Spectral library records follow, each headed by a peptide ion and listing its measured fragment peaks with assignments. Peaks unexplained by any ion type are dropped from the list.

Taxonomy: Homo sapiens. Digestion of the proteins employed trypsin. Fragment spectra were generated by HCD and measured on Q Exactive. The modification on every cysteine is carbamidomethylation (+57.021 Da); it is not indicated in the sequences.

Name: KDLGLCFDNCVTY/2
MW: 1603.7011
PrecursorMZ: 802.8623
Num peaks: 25
120.082 378 F immonium
133.044 304 C(cam) immonium
136.076 435 Y immonium
173.129 238 int VT-CO
182.082 580 y1
201.124 273 int VT
226.119 83 b2-H2O
244.132 155 b2
265.119 150 y2-H2O
283.130 999 y2
357.215 173 b3
414.236 92 b4
423.135 89 int CFD
499.325 75 a5
527.321 453 b5
532.249 104 b9^2
537.178 165 int CFDN
612.265 276 b10^2
687.353 218 b6
834.424 137 b7
949.450 196 b8
1063.489 200 b9
1223.522 255 b10
1294.591 87 a11
1322.596 187 b11
Certainty: almost certain, 99%